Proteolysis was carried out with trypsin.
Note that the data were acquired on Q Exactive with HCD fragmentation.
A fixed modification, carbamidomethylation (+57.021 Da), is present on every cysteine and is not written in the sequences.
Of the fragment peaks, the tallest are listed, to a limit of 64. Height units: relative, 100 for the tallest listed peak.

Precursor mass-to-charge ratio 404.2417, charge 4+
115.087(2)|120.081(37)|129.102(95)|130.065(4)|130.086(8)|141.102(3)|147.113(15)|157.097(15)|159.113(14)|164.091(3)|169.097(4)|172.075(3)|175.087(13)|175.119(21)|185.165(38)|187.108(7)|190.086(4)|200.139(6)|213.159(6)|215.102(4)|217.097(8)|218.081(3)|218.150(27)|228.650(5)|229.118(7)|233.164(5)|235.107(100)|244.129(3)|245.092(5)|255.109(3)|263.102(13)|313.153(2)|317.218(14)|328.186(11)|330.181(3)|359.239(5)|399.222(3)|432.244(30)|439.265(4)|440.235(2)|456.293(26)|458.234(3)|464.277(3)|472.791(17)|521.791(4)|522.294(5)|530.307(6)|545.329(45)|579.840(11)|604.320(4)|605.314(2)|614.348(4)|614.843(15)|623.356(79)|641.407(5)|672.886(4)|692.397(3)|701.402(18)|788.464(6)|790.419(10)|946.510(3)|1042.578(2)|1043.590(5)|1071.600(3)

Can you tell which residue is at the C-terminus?
Residue: arginine (R).

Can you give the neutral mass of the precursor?
1612.938 Da, the result of (m/z minus 1.00728) times 4.

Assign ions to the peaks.
175.12 y1+, 359.24 y3+, 456.29 y4+, 228.65 y4++, 641.41 y6+, 472.79 y8++, 530.31 y9++, 623.36 y11++, 672.89 y12++, 701.40 y13++, 213.16 b2+, 579.84 b11++, 439.27 y4-NH3+, 464.28 y8-NH3++, 1042.58 y9-NH3+, 521.79 y9-NH3++, 614.35 y11-H2O++, 614.84 y11-NH3++, 692.40 y13-H2O++, 185.17 a2+, 244.13 internal-GVS, 458.23 internal-SVDR, 120.08 imm(F), 522.29 y9-NH3++ iso1

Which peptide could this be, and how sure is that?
{"LVGVSVDRFGKPALR": "almost certain, 99%"}

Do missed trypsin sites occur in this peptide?
1 found, after R8.